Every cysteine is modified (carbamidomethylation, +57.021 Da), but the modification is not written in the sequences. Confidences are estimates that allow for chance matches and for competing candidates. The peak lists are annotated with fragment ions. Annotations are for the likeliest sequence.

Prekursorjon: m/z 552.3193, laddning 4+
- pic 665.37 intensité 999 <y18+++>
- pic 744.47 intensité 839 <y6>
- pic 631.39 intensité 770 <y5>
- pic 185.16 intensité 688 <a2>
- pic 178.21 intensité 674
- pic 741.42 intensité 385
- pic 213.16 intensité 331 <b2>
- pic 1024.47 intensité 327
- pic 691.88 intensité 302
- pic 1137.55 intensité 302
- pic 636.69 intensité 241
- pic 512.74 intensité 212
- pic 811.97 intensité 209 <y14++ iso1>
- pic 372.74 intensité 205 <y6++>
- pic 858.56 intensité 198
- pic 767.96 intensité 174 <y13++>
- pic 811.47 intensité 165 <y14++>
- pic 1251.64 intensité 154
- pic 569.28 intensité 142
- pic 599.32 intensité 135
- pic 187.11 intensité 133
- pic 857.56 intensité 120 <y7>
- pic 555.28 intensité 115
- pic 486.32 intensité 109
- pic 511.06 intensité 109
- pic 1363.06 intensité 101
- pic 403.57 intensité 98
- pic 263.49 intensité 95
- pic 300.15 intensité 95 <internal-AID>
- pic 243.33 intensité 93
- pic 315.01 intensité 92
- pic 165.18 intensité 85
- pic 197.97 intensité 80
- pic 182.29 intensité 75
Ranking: {"VLSGLDSHQAIDLLISQLRK": "probable, 90%"}
Monoisotopic mass: 2205.2481 Da | Precursor mass error: -0.0 ppm | Share of listed intensity explained: 52% | Cleavages seen: 6 of 19 | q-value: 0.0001 | From protein: Transcription termination factor Rho (rho, I7G6F1) | Organism: Mycolicibacterium smegmatis | Measured neutral mass: 2205.248 Da | Order taken from the database: V1-L2, S3-D6, H8-L13, S16-K20

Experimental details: This sample is of Mycolicibacterium smegmatis origin. Sample conditions: material: cells; genotype: ApeB-FLAG; treatment: anhydrotetracycline induction; dose: 10 ng/mL anhydrotetracycline; time: stationary phase (24 h); medium: Middlebrook 7H9 with 0.2% glycerol and 0.05% Tween 80; extract: anti-FLAG immunoprecipitation eluate. Digestion was done with trypsin. Instrument: Orbitrap Fusion Lumos, HCD.